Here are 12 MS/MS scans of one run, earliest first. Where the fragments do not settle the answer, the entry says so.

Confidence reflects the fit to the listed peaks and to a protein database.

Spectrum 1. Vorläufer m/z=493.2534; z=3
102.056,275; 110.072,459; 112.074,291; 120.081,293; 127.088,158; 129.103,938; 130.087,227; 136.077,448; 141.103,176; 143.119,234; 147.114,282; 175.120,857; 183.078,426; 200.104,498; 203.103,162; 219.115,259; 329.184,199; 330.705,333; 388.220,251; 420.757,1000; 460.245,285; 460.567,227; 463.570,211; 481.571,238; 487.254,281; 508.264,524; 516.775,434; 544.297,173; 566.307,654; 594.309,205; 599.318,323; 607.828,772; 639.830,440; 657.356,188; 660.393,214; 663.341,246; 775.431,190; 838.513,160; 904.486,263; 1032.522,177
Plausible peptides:
1) AQM[+15.9949]VQEDLEK[+14.0157]TR, 65%
2) AQM[+15.9949]VQEDLE[+14.0157]KTR, 20%
Protein: Moesin (MSN, P26038)
Assigned peaks (best match):
102.056,Imm-E
175.120,y1
183.078,b2-NH3
200.104,b2
330.705,y5^2
388.220,y6^2
487.254,precursor-H2O^3
508.264,y8-NH3^2
516.775,y8^2
566.307,y9^2
607.828,y10-CH4SO^2
639.830,y10^2
660.393,y5
775.431,y6
904.486,y7
1032.522,y8

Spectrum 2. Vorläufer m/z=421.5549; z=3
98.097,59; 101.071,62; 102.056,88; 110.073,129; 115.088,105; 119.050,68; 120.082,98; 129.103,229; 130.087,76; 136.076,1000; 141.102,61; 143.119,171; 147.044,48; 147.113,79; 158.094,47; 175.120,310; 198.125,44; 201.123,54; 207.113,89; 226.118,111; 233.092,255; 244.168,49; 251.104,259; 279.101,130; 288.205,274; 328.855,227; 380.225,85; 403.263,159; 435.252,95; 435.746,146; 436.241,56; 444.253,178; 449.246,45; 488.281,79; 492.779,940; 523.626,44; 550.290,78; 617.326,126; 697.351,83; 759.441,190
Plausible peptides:
1) YDPQK[+14.0157]EAELR, 90%
Protein: Calponin-2 (CNN2, Q99439)
Residues whose order the peaks leave open: A7-E8
Assigned peaks:
101.071,Imm-Q
102.056,Imm-E
136.076,Imm-Y
158.094,y1-NH3
175.120,y1
198.125,internal PQ-CO
226.118,internal PQ
251.104,a2
279.101,b2
288.205,y2
328.855,y8^3
380.225,y6^2
435.252,y7-H2O^2
435.746,y7-NH3^2
444.253,y7^2
488.281,y4
492.779,y8^2
550.290,y9^2
617.326,y5
697.351,internal PQK[+14.0157]EAE
759.441,y6

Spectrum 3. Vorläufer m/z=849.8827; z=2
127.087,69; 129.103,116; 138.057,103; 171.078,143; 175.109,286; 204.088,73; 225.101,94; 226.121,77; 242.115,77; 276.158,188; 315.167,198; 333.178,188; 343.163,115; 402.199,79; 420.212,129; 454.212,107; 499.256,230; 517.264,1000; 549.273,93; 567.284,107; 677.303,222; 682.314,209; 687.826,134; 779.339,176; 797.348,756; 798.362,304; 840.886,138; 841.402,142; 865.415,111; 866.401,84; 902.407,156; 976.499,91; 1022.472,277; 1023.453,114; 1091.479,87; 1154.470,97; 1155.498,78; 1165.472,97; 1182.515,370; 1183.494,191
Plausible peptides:
1) HSQTIDDPQC[+57.0215]PSGTK[+27.9949], 75%
2) HSQTIDDPQC[+57.0215]PSGT[+27.9949]K, 15%
Protein: Collagen alpha-1(IV) chain (COL4A1, P02462)
Assigned peaks (best match):
175.109,y1
225.101,b2
226.121,internal PQ
242.115,internal PSG
276.158,y2
315.167,y3-H2O
333.178,y3
343.163,internal PSGT
402.199,y4-H2O
420.212,y4
454.212,b4
499.256,y5-H2O
517.264,y5
549.273,b5-H2O
567.284,b5
677.303,y6
682.314,b6
779.339,b7-H2O
797.348,b7
840.886,precursor-H2O^2
902.407,y8
1022.472,b9
1165.472,b10-NH3
1182.515,b10

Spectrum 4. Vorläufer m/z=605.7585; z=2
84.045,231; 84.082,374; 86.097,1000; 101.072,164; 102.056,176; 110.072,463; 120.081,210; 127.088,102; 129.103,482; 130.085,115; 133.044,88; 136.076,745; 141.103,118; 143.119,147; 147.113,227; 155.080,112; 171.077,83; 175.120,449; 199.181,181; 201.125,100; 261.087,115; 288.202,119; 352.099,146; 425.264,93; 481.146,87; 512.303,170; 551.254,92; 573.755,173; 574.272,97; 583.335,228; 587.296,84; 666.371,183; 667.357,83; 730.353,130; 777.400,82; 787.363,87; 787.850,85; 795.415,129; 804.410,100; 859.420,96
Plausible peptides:
1) [+27.9949]-C[+57.0215]YEM[+15.9949]ASHLR, 85%
Protein: Profilin-1 (PFN1, P07737)
Residues whose order the peaks leave open: C1-Y2
Assigned peaks:
84.045,Imm-E-H2O
86.097,Imm-L/I
102.056,Imm-E
110.072,Imm-H
133.044,Imm-C(cam)
136.076,Imm-Y
175.120,y1
288.202,y2
352.099,b2
425.264,y3
481.146,b3
512.303,y4
573.755,precursor-CH4SO^2
583.335,y5
666.371,y6-CH4SO
730.353,y6
795.415,y7-CH4SO
859.420,y7

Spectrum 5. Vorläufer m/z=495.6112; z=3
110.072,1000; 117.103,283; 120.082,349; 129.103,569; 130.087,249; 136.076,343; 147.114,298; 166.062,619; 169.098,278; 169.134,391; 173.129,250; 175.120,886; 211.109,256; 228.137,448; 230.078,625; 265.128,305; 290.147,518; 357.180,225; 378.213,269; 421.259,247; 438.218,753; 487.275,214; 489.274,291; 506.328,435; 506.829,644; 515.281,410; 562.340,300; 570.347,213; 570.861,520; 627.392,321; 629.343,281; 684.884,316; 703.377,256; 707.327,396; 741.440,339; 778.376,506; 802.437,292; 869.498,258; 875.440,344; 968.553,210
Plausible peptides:
1) VQEVQVVGVK[+14.0157]DDR, 70%
2) VQEVQVVGVKD[+14.0157]DR, 15%
Protein: Medium-chain acyl-CoA ligase ACSF2, mitochondrial (ACSF2, Q96CM8)
Assigned peaks (best match):
175.120,y1
211.109,b2-NH3
228.137,b2
290.147,y2
357.180,b3
515.281,y9^2
629.343,y11^2
703.377,y6
802.437,y7

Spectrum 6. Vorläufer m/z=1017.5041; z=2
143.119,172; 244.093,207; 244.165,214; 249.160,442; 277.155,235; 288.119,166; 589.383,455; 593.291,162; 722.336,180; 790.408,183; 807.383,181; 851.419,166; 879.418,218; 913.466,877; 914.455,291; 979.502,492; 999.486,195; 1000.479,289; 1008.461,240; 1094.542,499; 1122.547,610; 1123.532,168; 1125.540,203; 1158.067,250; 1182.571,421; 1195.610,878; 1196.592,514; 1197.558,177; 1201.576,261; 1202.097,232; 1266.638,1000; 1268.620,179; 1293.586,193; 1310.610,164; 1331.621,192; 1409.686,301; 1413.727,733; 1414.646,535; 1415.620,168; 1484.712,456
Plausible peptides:
1) LYGSEAFATDFQDSAAAK[+14.0157]K, 20%
2) LYGSEAFATDFQDSAAAKK[+14.0157], 10%
Assigned peaks (best match):
249.160,a2
277.155,b2
288.119,internal SEA
807.383,y15^2
879.418,y17^2
979.502,y9
1094.542,y10
1195.610,y11
1266.638,y12
1413.727,y13
1484.712,y14

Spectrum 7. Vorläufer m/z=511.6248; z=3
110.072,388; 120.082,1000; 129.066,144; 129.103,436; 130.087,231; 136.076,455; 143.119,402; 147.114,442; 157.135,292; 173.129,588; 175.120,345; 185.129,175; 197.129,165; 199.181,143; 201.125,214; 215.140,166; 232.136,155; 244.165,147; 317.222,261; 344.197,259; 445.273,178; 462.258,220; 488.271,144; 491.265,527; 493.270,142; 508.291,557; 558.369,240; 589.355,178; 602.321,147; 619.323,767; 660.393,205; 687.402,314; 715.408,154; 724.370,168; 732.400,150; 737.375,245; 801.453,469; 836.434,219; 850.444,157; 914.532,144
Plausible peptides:
1) K[+14.0157]GGSFQLNELQGLK, 90%
Protein: Lactotransferrin (LTF, P02788)
Residues whose order the peaks leave open: K1-S4, G12-L13
Assigned peaks:
120.082,Imm-F
129.103,y1-H2O
130.087,y1-NH3
147.114,y1
317.222,y3
344.197,b4
445.273,y4
491.265,b5
558.369,y5
619.323,b6
687.402,y6
732.400,b7
801.453,y7
914.532,y8

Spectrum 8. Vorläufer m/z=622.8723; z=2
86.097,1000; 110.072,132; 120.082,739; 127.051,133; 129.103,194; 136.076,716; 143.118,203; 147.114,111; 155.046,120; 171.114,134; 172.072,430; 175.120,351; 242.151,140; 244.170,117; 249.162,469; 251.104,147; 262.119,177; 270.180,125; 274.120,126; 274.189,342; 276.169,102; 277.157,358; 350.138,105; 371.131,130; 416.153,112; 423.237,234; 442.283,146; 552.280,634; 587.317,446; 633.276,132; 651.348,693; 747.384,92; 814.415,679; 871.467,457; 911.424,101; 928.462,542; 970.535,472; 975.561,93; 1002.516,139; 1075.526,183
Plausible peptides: unknown

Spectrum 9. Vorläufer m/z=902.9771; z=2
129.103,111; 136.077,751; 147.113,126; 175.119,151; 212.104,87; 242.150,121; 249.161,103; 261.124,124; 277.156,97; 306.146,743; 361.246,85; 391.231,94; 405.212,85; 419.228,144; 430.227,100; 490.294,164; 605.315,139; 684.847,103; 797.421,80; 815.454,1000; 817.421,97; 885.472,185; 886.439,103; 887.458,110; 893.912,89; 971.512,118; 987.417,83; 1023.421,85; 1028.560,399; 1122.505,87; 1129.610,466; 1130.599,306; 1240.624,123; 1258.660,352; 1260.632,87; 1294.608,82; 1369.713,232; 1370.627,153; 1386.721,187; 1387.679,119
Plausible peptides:
1) AAYLQETGK[+27.9949]PLDETLK, 90%
Protein: Annexin A1 (ANXA1, P04083)
Residues whose order the peaks leave open: A1-Y3, G8-K9, P10-L11, T14-L15
Assigned peaks:
129.103,y1-H2O
136.077,Imm-Y
147.113,y1
242.150,internal LQ
249.161,internal YL-CO
277.156,internal YL
306.146,b3
361.246,y3
405.212,internal YLQ
419.228,b4
490.294,y4
605.315,y5
684.847,y12-H2O^2
815.454,y7
1028.560,y9
1129.610,y10
1240.624,y11-H2O
1258.660,y11
1386.721,y12

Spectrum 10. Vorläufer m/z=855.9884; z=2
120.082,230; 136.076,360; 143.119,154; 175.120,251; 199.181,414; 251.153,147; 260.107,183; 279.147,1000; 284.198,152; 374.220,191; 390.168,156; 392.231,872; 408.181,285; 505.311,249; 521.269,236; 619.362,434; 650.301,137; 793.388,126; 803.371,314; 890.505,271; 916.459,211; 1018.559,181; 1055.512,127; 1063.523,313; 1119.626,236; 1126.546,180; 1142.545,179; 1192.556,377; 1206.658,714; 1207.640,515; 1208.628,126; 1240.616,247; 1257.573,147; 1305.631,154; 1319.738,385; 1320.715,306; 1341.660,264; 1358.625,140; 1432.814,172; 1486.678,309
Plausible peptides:
1) [+27.9949]-IHLISTQSAIPYALR, 85%
Protein: Fibrinogen gamma chain (FGG, P02679)
Residues whose order the peaks leave open: I1-H2, S8-I10, P11-L14
Assigned peaks:
136.076,Imm-Y
175.120,y1
251.153,a2
279.147,b2
374.220,b3-H2O
392.231,b3
505.311,b4
619.362,y5
890.505,y8
1018.559,y9
1119.626,y10
1206.658,y11
1319.738,y12
1432.814,y13

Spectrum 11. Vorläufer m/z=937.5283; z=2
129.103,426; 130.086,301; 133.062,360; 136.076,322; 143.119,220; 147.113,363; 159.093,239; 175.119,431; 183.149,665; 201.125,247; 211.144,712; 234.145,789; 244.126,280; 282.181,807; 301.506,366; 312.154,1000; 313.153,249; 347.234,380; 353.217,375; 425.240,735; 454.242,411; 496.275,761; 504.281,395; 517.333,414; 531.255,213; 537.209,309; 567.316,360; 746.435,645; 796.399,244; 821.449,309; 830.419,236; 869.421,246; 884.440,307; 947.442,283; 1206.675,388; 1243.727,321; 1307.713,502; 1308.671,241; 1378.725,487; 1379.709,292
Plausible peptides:
1) [+27.9949]-SVPLAATSM[+15.9949]LITQGLISK, 90%
Protein: OCIA domain-containing protein 1 (OCIAD1, Q9NX40)
Residues whose order the peaks leave open: S1-P3, S8-I11, T12-Q13, G14-L15
Assigned peaks:
129.103,y1-H2O
130.086,y1-NH3
147.113,y1
234.145,y2
282.181,internal PLA
312.154,b3
347.234,y3
353.217,internal PLAA
425.240,b4
496.275,b5
517.333,y5
567.316,b6
746.435,y7
1206.675,y11
1243.727,y12-CH4SO
1307.713,y12

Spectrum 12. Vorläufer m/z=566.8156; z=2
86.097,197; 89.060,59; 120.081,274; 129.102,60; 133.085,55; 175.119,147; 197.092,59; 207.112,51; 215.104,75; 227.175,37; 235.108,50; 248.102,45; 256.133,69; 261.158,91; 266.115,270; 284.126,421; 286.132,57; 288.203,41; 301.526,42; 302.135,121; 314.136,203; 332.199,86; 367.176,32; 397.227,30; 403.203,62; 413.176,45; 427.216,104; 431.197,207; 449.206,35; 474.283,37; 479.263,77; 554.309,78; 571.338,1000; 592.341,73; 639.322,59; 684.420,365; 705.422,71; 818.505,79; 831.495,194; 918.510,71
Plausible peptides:
1) [+27.9949]-VSSFLPWIR, 90%
Protein: Cathepsin G (CTSG, P08311)
Residues whose order the peaks leave open: V1-S2
Assigned peaks:
86.097,Imm-L/I
120.081,Imm-F
175.119,y1
197.092,b2-H2O
207.112,internal SF-CO
215.104,b2
235.108,internal SF
261.158,internal FL
284.126,b3-H2O
288.203,y2
302.135,b3
397.227,internal LPW
431.197,b4-H2O
449.206,b4
474.283,y3
554.309,y4-NH3
571.338,y4
684.420,y5
831.495,y6
918.510,y7

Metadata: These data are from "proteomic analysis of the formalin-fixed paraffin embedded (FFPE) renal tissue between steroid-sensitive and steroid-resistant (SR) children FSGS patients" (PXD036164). The sample analysed here came from Homo sapiens. Conditions of this sample: material: kidney biopsy, formalin-fixed paraffin-embedded; clinical group: focal segmental glomerulosclerosis (children). Enzyme: trypsin. Spectra were recorded on Q Exactive HF using HCD fragmentation.